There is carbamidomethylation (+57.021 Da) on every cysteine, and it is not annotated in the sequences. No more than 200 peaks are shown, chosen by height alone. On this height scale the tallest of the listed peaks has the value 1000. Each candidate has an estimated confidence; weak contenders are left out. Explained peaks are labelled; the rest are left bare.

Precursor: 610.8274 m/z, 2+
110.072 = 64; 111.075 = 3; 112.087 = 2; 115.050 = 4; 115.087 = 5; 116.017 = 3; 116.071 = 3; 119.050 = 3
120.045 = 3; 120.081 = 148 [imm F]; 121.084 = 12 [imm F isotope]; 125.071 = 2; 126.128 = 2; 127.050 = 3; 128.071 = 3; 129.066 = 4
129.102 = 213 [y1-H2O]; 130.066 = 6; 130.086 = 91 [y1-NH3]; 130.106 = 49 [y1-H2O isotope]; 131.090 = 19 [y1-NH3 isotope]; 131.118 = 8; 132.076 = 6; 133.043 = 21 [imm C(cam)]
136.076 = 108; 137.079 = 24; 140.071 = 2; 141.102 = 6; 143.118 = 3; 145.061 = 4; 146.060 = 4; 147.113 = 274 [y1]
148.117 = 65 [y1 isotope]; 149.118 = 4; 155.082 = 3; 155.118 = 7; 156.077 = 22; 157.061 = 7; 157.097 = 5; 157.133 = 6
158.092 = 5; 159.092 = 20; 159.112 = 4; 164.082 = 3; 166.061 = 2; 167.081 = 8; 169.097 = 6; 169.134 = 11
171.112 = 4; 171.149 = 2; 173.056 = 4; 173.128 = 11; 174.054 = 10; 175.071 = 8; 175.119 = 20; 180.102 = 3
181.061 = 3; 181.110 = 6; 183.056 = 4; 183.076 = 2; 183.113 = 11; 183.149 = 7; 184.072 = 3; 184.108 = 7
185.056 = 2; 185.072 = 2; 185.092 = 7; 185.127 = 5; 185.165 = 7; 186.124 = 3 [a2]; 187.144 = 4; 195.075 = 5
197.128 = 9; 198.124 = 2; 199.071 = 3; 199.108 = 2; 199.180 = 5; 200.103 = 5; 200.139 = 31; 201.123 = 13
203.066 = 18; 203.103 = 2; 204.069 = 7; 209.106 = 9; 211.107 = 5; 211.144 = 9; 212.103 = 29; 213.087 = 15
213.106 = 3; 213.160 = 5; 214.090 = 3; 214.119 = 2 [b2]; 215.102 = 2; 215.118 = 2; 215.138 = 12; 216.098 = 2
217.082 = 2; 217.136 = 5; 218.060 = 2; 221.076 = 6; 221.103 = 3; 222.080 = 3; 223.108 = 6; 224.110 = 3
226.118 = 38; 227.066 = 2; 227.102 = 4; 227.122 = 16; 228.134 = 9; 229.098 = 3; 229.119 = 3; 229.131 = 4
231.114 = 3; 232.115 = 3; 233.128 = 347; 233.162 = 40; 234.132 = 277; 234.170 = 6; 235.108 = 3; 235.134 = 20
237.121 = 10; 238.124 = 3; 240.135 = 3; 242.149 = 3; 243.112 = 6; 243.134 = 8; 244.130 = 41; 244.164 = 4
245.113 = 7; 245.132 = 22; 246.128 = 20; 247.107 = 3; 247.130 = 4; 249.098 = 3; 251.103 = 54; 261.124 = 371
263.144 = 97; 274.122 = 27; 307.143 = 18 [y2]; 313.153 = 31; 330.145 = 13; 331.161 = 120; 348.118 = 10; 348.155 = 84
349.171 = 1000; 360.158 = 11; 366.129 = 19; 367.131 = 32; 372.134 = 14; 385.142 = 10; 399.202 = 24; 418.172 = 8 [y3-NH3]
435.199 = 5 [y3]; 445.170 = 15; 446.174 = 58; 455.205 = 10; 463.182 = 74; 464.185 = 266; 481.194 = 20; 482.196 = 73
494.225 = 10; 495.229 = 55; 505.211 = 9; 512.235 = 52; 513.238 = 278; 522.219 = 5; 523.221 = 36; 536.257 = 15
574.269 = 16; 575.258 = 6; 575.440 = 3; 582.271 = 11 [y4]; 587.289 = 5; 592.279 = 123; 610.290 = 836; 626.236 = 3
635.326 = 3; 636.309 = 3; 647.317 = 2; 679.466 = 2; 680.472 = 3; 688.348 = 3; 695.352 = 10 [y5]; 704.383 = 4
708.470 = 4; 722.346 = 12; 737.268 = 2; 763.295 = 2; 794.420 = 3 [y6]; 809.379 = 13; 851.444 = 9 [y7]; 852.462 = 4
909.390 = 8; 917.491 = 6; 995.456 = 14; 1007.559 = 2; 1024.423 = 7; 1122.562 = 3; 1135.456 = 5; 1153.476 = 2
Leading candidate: VNGVGVLFQCK
Certainty: fairly confident, 90%
Calculated mass: 1219.6383 Da
Intensity explained: 15%
Bond coverage: 8 of 10
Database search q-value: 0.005

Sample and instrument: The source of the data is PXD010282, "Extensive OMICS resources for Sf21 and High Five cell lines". The study covers Spodoptera frugiperda and Trichoplusia ni. Sample details: strain: Sf21; material: cells; extract: tryptic peptides, high pH reversed-phase prefractionated; method: MaxQuant Andromeda peak list, HCD FTMS. Proteins were cut into peptides with trypsin. Fragment m/z values are singly charged equivalents where a charge could be assigned, and as recorded otherwise.